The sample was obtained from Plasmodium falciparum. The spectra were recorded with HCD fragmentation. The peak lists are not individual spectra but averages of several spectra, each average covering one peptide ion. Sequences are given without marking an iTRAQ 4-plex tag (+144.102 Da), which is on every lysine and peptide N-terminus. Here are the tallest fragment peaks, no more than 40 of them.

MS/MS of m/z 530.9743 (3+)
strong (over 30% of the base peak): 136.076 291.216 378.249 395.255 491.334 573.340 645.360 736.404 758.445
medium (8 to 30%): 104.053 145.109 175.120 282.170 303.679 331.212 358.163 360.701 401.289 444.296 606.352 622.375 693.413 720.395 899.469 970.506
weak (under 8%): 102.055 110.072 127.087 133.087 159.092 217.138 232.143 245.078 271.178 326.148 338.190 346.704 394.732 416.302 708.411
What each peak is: 175.120 is y1 +R, 401.289 is y3 +LL, 645.360 is y5 +DE, 758.445 is y6 +L, 282.170 is b1 +H, 395.255 is b2 +L, 606.352 is b4 +PN, 303.679 is b4^2, 720.395 is b5 +N, 360.701 is b5^2, 271.178 is y2-NH3, 326.148 is int PNN, 358.163 is int LDE, 102.055 is imm(E), 110.072 is imm(H), 145.109 is intact tag
Candidate: HLPNNLLDELLR (high, 99%)
Mods: only the fixed ones | Elemental formula: C68[13C]3H119N20[15N]O20 | Theoretical neutral mass: 1589.9011 Da | Share of listed intensity explained: 31% | Cleavages seen: 8 of 11